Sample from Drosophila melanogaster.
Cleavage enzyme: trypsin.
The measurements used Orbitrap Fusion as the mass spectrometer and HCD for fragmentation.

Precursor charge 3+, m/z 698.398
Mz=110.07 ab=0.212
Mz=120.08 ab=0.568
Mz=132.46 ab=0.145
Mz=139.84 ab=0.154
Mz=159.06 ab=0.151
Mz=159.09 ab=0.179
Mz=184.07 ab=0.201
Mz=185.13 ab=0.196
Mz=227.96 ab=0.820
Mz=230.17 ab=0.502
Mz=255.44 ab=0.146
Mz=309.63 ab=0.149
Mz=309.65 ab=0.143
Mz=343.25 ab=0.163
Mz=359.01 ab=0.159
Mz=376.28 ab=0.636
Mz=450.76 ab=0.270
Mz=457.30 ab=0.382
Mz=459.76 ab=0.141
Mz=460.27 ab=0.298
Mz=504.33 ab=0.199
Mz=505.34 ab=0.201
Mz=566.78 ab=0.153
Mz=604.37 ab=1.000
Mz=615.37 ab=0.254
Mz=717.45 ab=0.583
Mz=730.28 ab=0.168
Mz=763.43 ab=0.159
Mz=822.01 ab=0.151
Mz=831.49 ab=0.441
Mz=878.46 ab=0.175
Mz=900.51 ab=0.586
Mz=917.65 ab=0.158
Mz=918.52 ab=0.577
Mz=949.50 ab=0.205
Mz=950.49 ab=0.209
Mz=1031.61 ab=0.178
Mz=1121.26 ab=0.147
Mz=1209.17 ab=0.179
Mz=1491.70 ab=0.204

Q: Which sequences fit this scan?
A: [TMT6plex]-INFLNSIIADMQQK[TMT6plex] (99%)

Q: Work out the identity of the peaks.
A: 120.08 = immonium F, 185.13 = IA internal, 230.17 = whole tag, 343.25 = b1, 376.28 = y1, 457.30 = b2, 504.33 = y2, 604.37 = b3, 615.37 = y3-NH3, 717.45 = b4, 763.43 = y4, 831.49 = b5, 878.46 = y5, 900.51 = b6-H2O, 918.52 = b6, 949.50 = y6, 1031.61 = b7

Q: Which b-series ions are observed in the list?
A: b1, b2, b3, b4, b5, b6 and b7.